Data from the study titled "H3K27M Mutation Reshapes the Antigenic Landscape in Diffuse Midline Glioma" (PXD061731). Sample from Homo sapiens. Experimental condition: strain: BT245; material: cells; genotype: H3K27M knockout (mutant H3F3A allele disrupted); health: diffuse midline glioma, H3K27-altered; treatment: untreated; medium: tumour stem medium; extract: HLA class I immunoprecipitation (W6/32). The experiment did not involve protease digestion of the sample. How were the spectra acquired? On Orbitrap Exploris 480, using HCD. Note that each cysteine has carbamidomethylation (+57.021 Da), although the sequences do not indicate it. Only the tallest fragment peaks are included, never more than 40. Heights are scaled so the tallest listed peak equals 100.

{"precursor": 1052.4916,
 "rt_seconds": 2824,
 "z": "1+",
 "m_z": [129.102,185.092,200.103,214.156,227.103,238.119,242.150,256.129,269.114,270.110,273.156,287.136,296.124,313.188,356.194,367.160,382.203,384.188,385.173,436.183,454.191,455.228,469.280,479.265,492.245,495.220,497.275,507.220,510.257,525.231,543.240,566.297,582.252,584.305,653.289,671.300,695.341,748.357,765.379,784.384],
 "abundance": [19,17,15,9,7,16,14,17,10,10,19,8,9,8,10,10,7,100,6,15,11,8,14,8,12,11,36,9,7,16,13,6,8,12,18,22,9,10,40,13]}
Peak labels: 269.114 is y2 +SY, 510.257 is y4 +QL, 765.379 is y7 +PSA, 385.173 is b4, 543.240 is b6 +SA, 671.300 is b7 +Q, 784.384 is b8 +L, 492.245 is y4-H2O, 748.357 is y7-NH3, 454.191 is b5-H2O, 525.231 is b6-H2O, 653.289 is b7-H2O, 238.119 is int. PSA-H2O, 256.129 is int. PSA, 287.136 is int. SAQ, 313.188 is int. AQL, 384.188 is int. PSAQ, 497.275 is int. PSAQL, 584.305 is int. PSAQLS
Possible peptides: {"ASEPSAQLSY": 0.99}
Mods: none
Formula: C45H69N11O18
Protein: Exocyst complex component 4 (EXOC4, Q96A65)
Residues: 409-418
Order taken from the database: A1-E3, S5-A6, S9-Y10